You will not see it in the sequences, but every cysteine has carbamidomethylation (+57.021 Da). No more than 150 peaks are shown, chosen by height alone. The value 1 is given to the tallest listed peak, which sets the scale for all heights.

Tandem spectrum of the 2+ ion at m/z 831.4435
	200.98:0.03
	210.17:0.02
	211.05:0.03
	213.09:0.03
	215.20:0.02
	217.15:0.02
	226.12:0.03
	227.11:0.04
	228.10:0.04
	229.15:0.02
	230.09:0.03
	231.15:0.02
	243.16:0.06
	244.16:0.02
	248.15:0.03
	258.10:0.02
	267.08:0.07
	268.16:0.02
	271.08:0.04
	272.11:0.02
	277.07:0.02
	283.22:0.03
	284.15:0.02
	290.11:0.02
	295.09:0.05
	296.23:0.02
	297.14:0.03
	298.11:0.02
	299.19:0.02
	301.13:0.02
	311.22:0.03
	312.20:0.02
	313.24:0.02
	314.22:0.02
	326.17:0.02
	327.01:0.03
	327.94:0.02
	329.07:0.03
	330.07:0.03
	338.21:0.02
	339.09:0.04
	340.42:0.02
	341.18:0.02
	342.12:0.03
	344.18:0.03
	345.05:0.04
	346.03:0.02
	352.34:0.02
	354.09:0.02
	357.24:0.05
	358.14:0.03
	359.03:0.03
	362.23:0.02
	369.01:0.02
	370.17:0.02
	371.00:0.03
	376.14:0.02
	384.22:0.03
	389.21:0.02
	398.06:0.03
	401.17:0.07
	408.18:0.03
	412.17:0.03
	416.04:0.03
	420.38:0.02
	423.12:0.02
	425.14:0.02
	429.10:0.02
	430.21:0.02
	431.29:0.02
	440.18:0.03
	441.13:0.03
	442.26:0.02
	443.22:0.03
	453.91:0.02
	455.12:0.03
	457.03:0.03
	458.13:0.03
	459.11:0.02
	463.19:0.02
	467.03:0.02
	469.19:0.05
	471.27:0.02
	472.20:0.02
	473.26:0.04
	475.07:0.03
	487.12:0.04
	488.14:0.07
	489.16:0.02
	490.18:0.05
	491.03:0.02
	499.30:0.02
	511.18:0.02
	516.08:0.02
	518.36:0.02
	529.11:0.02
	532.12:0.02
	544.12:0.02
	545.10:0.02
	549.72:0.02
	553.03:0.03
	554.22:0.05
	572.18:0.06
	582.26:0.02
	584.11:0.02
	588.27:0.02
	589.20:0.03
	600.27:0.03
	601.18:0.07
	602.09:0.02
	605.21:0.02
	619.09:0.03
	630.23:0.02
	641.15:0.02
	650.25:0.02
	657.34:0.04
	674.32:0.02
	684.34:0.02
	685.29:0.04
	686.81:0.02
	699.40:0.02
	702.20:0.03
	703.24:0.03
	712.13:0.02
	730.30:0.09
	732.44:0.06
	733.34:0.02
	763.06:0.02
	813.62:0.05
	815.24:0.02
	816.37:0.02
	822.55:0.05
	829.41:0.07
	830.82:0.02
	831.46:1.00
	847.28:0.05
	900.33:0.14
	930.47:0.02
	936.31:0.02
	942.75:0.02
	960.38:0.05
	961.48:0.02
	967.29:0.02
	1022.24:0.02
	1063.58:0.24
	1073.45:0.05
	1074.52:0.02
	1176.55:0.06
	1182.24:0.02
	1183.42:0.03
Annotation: 248.15 = y2 +TK; 376.14 = y3 +Q; 490.18 = y4 +N; 619.09 = y5 +E; 732.44 = y6 +L; 847.28 = y7 +D; 960.38 = y8 +L; 1073.45 = y9 +L; 228.10 = b2 +KV; 357.24 = b3 +E; 458.13 = b4 +T; 589.20 = b5 +M; 702.20 = b6 +L; 930.47 = b8 +LD; 601.18 = y5-H2O; 210.17 = b2-H2O; 211.05 = b2-NH3; 339.09 = b3-H2O; 440.18 = b4-H2O; 572.18 = b5-NH3; 684.34 = b6-H2O; 685.29 = b6-NH3; 329.07 = a3; 674.32 = a6; 822.55 = prec-H2O 2+; 491.03 = y4 isotope; 602.09 = y5-H2O isotope; 733.34 = y6 isotope; 961.48 = y8 isotope; 1074.52 = y9 isotope
Top hit: KVETMLLDLENQTK
Match confidence: 99%
Protein: Methyl-accepting chemotaxis protein McpC (mcpC, P54576) | Location: 456-469 | Species: Bacillus subtilis | Residues the ladder does not order: K1-V2, T13-K14

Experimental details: The biological source of the sample is Bacillus subtilis subsp. subtilis NCIB 3610 = ATCC 6051 = DSM 10. Conditions of this sample: strain: NCIB 3610; material: pellicle biofilm cells; time: 28 h. Cleavage enzyme: trypsin. MS/MS fragmentation: HCD. Fragment tolerance: 0.5 m/z.